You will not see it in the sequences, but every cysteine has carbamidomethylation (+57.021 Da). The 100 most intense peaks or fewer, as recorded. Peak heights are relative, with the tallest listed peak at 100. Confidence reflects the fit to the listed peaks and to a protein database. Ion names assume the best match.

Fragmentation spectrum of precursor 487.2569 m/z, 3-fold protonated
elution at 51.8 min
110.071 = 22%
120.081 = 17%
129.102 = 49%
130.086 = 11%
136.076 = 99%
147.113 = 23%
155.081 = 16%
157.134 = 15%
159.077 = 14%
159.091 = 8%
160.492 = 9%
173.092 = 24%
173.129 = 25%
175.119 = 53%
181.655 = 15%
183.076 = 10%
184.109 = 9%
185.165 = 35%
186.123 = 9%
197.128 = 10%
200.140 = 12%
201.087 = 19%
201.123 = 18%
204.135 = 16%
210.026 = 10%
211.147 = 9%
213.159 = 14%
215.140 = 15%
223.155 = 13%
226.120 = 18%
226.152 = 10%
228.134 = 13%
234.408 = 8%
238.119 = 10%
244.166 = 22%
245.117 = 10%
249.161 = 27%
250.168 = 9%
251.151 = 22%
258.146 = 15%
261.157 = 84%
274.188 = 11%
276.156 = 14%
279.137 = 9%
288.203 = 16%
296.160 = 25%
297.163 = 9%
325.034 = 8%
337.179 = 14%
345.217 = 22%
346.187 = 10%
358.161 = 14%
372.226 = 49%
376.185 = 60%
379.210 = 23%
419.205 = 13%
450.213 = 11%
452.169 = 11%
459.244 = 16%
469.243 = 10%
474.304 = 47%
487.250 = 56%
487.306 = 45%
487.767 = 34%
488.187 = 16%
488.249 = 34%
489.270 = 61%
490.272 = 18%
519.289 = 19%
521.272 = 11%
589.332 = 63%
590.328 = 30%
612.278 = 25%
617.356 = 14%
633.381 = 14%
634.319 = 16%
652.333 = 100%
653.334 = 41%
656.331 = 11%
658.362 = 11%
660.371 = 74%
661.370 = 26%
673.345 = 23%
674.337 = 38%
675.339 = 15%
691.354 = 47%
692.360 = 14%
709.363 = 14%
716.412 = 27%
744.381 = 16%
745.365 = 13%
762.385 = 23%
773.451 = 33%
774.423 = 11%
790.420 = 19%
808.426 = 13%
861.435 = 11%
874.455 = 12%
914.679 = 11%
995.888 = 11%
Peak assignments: {"652.333": "y6", "136.076": "immonium Y", "261.157": "y3", "489.270": "y5", "376.185": "y4", "129.102": "y1-H2O", "691.354": "b7-H2O", "653.334": "y6 13C", "147.113": "y1", "379.210": "b3", "110.071": "immonium H", "790.420": "b8-H2O", "490.272": "y5 13C", "634.319": "y6-H2O", "204.135": "y2", "692.360": "b7-H2O 13C", "709.363": "b7", "419.205": "b4-NH3", "808.426": "b8", "130.086": "y1-NH3", "346.187": "b7-H2O^2", "186.123": "y2-H2O"}
Hits: {"QIHGTATVYLDGGK": 0.99}
Mods: none | Chemical formula: C64H102N18O21 | Theoretical neutral mass: 1458.7467 Da | Residues the ladder does not order: Q1-H3, G4-T7
Probably mixed in: EALADTVVR, 2+, precursor 487.27. Ions: y1 175.119, b2 201.087, y2 274.188, y4 474.304, y5 589.332, y6 660.371, y7 773.451

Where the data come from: Organism(s): Mycobacterium tuberculosis H37Rv. Proteolytic enzyme: trypsin. The mass spectrometer used for acquisition was Orbitrap Eclipse.